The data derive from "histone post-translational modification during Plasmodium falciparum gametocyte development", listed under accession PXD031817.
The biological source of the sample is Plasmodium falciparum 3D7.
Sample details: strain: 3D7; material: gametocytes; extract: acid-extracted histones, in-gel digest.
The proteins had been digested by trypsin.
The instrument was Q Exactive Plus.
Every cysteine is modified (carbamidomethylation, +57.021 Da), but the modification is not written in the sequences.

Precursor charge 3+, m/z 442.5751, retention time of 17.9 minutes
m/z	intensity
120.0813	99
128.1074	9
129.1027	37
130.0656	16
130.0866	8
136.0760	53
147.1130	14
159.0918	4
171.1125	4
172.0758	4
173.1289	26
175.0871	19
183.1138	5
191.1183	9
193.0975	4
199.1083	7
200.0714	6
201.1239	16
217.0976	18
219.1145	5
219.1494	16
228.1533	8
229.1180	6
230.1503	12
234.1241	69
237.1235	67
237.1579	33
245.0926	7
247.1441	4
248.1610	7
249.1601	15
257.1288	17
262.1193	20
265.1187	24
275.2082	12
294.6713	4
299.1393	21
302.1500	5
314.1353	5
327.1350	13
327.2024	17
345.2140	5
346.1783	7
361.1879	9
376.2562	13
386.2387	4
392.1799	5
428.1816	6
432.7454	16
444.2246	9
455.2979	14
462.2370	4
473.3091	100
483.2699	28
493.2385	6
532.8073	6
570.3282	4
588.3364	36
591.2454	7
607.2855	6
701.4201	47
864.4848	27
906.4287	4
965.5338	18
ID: NFVTYIDPTKK (99%)
Chemical formula: C62H96N14O18
Share of listed intensity explained: 81%
Cleavages seen: 9 of 10
Organism: Plasmodium falciparum
Measured neutral mass: 1324.703 Da
Ions assigned:
120.0813	99	imm F
128.1074	9	none
129.1027	37	y1-H2O
130.0656	16	none
130.0866	8	y1-NH3
136.0760	53	imm Y
147.1130	14	y1
159.0918	4	none
171.1125	4	int(PT-CO)
172.0758	4	none
173.1289	26	int(VT-CO)
175.0871	19	none
183.1138	5	int(VT-H2O)
191.1183	9	none
193.0975	4	none
199.1083	7	int(PT)
200.0714	6	none
201.1239	16	int(VT)
217.0976	18	none
219.1145	5	none
219.1494	16	int(FV-CO)
228.1533	8	y4-H2O++
229.1180	6	int(ID)
230.1503	12	int(TK)
234.1241	69	a2
237.1235	67	int(TY-CO)
237.1579	33	y4++
245.0926	7	b2-NH3
247.1441	4	int(FV)
248.1610	7	none
249.1601	15	none
257.1288	17	none
262.1193	20	b2
265.1187	24	int(TY)
275.2082	12	y2
294.6713	4	y5++
299.1393	21	none
302.1500	5	none
314.1353	5	int(DPT)
327.1350	13	none
327.2024	17	int(PTK)
345.2140	5	none
346.1783	7	none
361.1879	9	b3
376.2562	13	y3
386.2387	4	none
392.1799	5	int(YID)
428.1816	6	none
432.7454	16	y7++
444.2246	9	b4-H2O
455.2979	14	y4-H2O
462.2370	4	b4
473.3091	100	y4
483.2699	28	y8++
493.2385	6	none
532.8073	6	y9++
570.3282	4	y5-H2O
588.3364	36	y5
591.2454	7	none
607.2855	6	b5-H2O
701.4201	47	y6
864.4848	27	y7
906.4287	4	none
965.5338	18	y8